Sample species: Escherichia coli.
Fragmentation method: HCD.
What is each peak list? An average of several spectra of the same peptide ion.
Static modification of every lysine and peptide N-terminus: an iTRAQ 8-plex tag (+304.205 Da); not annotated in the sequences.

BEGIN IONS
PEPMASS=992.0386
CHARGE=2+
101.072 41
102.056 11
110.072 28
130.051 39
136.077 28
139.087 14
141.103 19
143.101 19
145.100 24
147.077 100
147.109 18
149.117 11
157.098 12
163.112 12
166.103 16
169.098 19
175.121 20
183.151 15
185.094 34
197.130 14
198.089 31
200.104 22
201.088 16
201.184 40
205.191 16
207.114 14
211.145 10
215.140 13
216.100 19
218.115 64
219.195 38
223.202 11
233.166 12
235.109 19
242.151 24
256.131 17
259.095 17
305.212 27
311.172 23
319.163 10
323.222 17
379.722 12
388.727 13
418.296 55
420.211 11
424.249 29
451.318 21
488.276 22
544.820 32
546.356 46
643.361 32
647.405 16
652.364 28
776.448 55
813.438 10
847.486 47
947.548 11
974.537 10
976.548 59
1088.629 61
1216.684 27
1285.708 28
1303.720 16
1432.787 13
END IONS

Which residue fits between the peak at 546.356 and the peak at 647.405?
A difference of 101.049 is observed; it matches threonine (T), residue mass 101.048.

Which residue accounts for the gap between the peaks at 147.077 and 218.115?
Between the peaks lies a gap of 71.038, matching alanine (A), for which the residue mass is 71.037.

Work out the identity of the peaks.
147.077 [y1]; 218.115 [y2]; 319.163 [y3]; 420.211 [y4]; 418.296 [b1]; 546.356 [b2]; 647.405 [b3]; 776.448 [b4]; 847.486 [b5]; 1088.629 [b7]; 1216.684 [b8]; 1303.720 [b9]; 130.051 [y1-NH3]; 200.104 [y2-H2O]; 201.088 [y2-NH3]; 1285.708 [b9-H2O]; 1432.787 [b10-H2O]; 101.072 [immonium Q]; 102.056 [immonium E]; 305.212 [intact tag]

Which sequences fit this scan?
LQTEAQLQSFITTAQ (confidence 99%)

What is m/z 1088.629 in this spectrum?
The ion b7 accounts for m/z 1088.629: the first 7 residues (LQTEAQL), charge 1+.